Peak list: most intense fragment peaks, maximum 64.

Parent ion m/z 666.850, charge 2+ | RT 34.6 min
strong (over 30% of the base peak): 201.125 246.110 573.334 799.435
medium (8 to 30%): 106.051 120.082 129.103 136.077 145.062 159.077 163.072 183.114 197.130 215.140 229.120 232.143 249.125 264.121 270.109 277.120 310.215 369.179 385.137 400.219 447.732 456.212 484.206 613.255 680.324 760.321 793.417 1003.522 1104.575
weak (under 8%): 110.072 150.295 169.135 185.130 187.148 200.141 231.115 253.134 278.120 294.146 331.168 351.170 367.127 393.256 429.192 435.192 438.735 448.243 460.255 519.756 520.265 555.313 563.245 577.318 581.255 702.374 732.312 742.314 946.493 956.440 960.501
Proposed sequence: EVTGFPEILDGR
Match confidence: very strong
Molecular formula: C59H93N15O20
Explained intensity: 37%
Bonds covered: 8 of 11
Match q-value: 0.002
Stretches of unproven order: E1-V2, L9-D10, G11-R12
Assigned peaks:
120.082,immonium F
201.125,a2
229.120,b2
232.143,y2
369.179,b4-H2O
400.219,y7^2
460.255,y4
573.334,y5
702.374,y6
799.435,y7
946.493,y8
1003.522,y9
1104.575,y10

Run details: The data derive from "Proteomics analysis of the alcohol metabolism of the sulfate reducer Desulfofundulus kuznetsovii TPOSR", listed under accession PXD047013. The sample comes from Desulfofundulus sp. TPOSR. Sample details: strain: TPOSR (DSM 110707); genome: GCF_011393055.1; material: cells; treatment: methanol (20 mM) as electron donor; time: mid-exponential phase. The peptides result from digestion with trypsin. Precursors were fragmented using HCD; instrument: Orbitrap Exploris 480.